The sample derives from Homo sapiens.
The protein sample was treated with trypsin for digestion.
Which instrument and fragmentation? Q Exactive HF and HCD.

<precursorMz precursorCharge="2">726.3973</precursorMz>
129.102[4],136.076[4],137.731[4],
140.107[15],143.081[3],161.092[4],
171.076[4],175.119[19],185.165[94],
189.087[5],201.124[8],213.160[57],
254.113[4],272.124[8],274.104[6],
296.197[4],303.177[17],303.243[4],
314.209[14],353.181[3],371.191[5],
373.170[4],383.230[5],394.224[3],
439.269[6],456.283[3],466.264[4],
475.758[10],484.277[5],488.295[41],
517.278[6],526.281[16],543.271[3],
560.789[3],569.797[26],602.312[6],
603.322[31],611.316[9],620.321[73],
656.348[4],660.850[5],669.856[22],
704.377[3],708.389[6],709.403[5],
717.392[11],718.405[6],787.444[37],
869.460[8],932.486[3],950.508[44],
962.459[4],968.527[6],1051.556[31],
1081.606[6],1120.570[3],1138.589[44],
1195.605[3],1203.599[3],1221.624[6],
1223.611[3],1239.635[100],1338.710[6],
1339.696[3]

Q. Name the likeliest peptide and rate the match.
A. IVTSTYK(prop)DGKGAR
Assignment confidence: highly likely, 90%

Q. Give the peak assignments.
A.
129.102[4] unassigned,136.076[4] immonium Y,137.731[4] unassigned,
140.107[15] unassigned,143.081[3] unassigned,161.092[4] internal TS-CO,
171.076[4] internal TS-H2O,175.119[19] y1,185.165[94] a2,
189.087[5] internal TS,201.124[8] internal VT,213.160[57] b2,
254.113[4] unassigned,272.124[8] unassigned,274.104[6] unassigned,
296.197[4] b3-H2O,303.177[17] y3,303.243[4] unassigned,
314.209[14] b3,353.181[3] unassigned,371.191[5] unassigned,
373.170[4] unassigned,383.230[5] b4-H2O,394.224[3] y7^2,
439.269[6] unassigned,456.283[3] unassigned,466.264[4] unassigned,
475.758[10] y8^2,484.277[5] b5-H2O,488.295[41] y5,
517.278[6] y9-H2O^2,526.281[16] y9^2,543.271[3] unassigned,
560.789[3] y10-H2O^2,569.797[26] y10^2,602.312[6] unassigned,
603.322[31] y6,611.316[9] y11-H2O^2,620.321[73] y11^2,
656.348[4] unassigned,660.850[5] y12-H2O^2,669.856[22] y12^2,
704.377[3] unassigned,708.389[6] unassigned,709.403[5] unassigned,
717.392[11] prec-H2O^2,718.405[6] unassigned,787.444[37] y7,
869.460[8] unassigned,932.486[3] unassigned,950.508[44] y8,
962.459[4] unassigned,968.527[6] unassigned,1051.556[31] y9,
1081.606[6] unassigned,1120.570[3] y10-H2O,1138.589[44] y10,
1195.605[3] unassigned,1203.599[3] unassigned,1221.624[6] y11-H2O,
1223.611[3] unassigned,1239.635[100] y11,1338.710[6] y12,
1339.696[3] unassigned

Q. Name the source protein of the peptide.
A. Cathepsin Z (CTSZ, Q9UBR2), residues 275 to 287.

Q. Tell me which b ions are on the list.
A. b2 and b3.